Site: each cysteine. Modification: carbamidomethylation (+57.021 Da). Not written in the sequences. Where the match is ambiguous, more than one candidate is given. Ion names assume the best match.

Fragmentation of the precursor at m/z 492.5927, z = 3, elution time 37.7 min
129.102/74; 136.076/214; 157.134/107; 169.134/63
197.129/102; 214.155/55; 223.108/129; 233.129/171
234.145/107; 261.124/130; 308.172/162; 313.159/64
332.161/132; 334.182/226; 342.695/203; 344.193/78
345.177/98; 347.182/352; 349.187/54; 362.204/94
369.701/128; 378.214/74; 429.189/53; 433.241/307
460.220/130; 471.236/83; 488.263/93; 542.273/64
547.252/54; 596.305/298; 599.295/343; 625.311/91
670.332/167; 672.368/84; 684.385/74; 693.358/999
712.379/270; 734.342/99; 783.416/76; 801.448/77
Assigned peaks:
234.145  y2
362.204  y3
433.241  y4
596.305  y5
693.358  y6
347.182  y6^2+
308.172  b3
471.236  b4
599.295  b5
712.379  b6
783.416  b7
129.102  y1-H2O
344.193  y3-H2O
345.177  y3-NH3
684.385  a6
233.129  internal PY-CO
261.124  internal PY
332.161  internal APY
429.189  internal HYQ
460.220  internal PYAQ
542.273  internal LHYQ
547.252  internal PYAQS
136.076  Imm-Y
Top candidate: GLHYQLAPYAQSK, very strong, 99%
Precursor mass error: -0.4 ppm | Species: Sulfurospirillum multivorans

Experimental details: The study's record names Sulfurospirillum multivorans and Sulfurospirillum cavolei NBRC 109482. Sample conditions: material: cells; extract: crude extract, short SDS gel cleanup. The protease here was trypsin. The measurements used Orbitrap Fusion as the mass spectrometer and HCD for fragmentation.